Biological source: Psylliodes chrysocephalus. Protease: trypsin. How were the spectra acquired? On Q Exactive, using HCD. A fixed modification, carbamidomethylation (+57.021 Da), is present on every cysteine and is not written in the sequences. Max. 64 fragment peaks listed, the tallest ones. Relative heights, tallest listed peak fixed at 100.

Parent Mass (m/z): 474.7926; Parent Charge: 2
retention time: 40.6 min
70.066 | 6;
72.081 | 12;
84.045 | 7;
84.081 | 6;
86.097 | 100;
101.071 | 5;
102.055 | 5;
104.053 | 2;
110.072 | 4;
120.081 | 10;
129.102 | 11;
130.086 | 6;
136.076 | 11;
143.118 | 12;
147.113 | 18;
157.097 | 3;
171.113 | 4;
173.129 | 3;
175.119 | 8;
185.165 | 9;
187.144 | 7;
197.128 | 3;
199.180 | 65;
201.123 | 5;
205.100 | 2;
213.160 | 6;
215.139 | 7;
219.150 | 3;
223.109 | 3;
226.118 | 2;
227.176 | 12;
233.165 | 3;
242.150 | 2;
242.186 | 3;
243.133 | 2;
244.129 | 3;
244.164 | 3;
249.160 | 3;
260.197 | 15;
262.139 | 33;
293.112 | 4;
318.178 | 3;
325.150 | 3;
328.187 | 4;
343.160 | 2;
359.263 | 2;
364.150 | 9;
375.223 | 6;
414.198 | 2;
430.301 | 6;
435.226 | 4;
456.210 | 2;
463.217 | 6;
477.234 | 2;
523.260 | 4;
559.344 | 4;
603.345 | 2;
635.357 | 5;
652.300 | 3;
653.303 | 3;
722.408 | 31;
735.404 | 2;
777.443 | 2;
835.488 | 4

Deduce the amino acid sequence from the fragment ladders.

The 2+ precursor ion, m/z 474.7926, has neutral mass 947.571 Da.

In the y series, reading runs from the C-terminus and begins at water plus a proton (19.018):
y1 147.113: +128.095 = K
y2 260.197: +113.084 = L/I
y3 359.263: +99.066 = V
y4 430.301: +71.038 = A
y5 559.344: +129.043 = E
y6 722.408: +163.064 = Y
y7 835.488: +113.080 = L/I
Remainder from the last y ion to MH+: 113.09 = L/I

The peptide LIYEAVLK is the match, with a theoretical mass of 947.569 Da. Note that the steps do not separate L from I.

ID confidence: 99%
Annotation:
  72.081 immonium V
  84.045 immonium E-H2O
  84.081 immonium K-NH3
  86.097 immonium L/I
  102.055 immonium E
  129.102 y1-H2O
  130.086 y1-NH3
  136.076 immonium Y
  143.118 int(AV-CO)
  147.113 y1
  171.113 int(AV)
  185.165 int(VL-CO)
  199.180 a2
  213.160 int(VL)
  227.176 b2
  242.186 y2-H2O
  260.197 y2
  293.112 int(YE)
  359.263 y3
  364.150 int(YEA)
  430.301 y4
  463.217 int(YEAV)
  477.234 int(IYEA)
  559.344 y5
  722.408 y6
  835.488 y7
Likely also present: ENVALQLEANYR/3 at m/z 473.91, with y1 175.119, b3 343.160, b4 414.198, y4 523.260, y5 652.300